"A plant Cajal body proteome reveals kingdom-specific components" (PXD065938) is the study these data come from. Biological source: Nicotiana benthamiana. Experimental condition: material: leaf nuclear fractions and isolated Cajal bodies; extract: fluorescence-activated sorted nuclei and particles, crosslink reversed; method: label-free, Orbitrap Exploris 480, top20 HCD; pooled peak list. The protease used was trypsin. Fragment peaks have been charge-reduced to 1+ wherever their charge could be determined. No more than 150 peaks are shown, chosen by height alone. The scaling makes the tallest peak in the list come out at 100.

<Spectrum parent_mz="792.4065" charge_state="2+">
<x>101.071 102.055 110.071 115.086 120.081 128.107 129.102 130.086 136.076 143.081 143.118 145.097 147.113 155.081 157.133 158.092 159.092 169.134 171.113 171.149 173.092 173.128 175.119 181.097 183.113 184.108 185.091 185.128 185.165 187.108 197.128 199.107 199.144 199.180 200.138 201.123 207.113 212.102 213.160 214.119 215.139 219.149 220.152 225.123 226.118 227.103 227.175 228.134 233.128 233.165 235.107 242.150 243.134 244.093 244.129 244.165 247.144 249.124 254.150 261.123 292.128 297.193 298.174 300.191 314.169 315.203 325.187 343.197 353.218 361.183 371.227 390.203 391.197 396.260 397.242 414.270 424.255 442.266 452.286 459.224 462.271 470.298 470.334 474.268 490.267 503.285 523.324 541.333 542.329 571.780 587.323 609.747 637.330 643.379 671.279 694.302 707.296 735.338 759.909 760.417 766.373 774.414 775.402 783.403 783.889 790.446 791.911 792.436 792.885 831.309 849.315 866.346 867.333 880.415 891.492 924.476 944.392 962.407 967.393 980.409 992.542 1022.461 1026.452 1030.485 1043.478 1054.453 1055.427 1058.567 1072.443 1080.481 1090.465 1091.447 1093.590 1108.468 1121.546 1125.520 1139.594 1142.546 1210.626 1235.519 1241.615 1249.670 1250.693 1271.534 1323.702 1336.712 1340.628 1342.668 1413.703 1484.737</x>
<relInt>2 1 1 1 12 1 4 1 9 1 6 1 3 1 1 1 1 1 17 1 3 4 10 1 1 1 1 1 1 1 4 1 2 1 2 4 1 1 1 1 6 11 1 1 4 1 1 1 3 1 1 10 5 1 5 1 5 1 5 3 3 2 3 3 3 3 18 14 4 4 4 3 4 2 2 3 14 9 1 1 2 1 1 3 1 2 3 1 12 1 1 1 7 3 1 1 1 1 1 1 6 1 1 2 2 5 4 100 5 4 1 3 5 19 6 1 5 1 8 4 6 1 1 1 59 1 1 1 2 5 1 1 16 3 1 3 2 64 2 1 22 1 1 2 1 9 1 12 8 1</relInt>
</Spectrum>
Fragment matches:
y1 +R: 175.12
y3 +AD: 361.18
y4 +I: 474.27
y5 +Y: 637.33
y6 +E: 766.37
y7 +N: 880.42
y8 +Y: 1043.48
y9 +V: 1142.55
y9++: 571.78
y10 +V: 1241.62
y11 +T: 1342.67
y12 +A: 1413.70
y13 +A: 1484.74
b2 +VA: 171.11
b3 +A: 242.15
b4 +T: 343.20
b5 +V: 442.27
b6 +V: 541.33
y1-NH3: 158.09
y8-NH3: 1026.45
y9-NH3: 1125.52
b4-H2O: 325.19
b5-H2O: 424.26
b6-H2O: 523.32
a2: 143.12
a4: 315.20
a5: 414.27
precursor-H2O++: 783.40
precursor-NH3++: 783.89
internal AA-CO: 115.09
internal AA: 143.08
internal AT-CO: 145.10
internal AT-H2O: 155.08
internal IA-CO: 157.13
internal VV-CO: 171.15
internal AT: 173.09
internal TV-CO: 173.13
internal TV-H2O: 183.11
internal IA: 185.13
internal VV: 199.14
internal TV: 201.12
internal AAT-H2O: 226.12
internal NE: 244.09
internal AAT: 244.13
internal TVV: 300.19
internal ATVV: 371.23
immonium E: 102.06
immonium Y: 136.08
Best candidate: VAATVVYNEYIADR
Confidence in the match: very strong, 99%
Molecular formula: C71H110N18O23
Calculated monoisotopic mass: 1582.7991 Da
Mass error: -0.4 ppm
Matched intensity: 51%
Bonds covered: 12 of 13
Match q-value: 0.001
Neutral mass: 1582.798 Da